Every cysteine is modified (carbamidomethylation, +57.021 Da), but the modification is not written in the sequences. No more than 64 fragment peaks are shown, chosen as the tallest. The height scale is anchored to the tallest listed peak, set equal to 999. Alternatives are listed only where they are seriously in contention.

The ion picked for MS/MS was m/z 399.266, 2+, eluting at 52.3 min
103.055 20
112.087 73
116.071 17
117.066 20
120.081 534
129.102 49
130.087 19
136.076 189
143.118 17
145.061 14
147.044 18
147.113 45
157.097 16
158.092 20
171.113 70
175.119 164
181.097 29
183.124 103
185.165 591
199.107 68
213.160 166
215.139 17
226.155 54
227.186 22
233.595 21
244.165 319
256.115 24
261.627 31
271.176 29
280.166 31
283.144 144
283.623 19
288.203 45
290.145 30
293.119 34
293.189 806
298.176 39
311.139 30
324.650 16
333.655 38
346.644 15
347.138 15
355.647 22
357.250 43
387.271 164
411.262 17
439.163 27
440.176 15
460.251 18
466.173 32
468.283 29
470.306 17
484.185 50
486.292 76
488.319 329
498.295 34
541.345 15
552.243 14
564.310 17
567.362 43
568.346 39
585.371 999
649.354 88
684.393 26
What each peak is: 175.119 y1 +R; 288.203 y2 +I; 387.271 y3 +V; 488.319 y4 +T; 585.371 y5 +P; 293.189 y5 2+; 213.160 b2 +VL; 411.262 b4 +PT; 158.092 y1-NH3; 271.176 y2-NH3; 470.306 y4-H2O; 567.362 y5-H2O; 568.346 y5-NH3; 185.165 a2; 171.113 internal PT-CO; 181.097 internal PT-H2O; 199.107 internal PT; 280.166 internal PTV-H2O; 298.176 internal PTV; 112.087 imm R-NH3
Proposed peptide: VLPTVIR [99%]
Elemental formula: C37H68N10O9 | Monoisotopic mass: 796.5171 Da | Matched intensity: 61% | Backbone bonds with an ion: 5 of 6 | Protein's organism: Marchantia polymorpha

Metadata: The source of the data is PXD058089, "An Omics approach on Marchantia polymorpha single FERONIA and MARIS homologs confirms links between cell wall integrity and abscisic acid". The sample material stems from Marchantia polymorpha. The proteins had been digested by trypsin. These are HCD spectra acquired on Q Exactive Plus.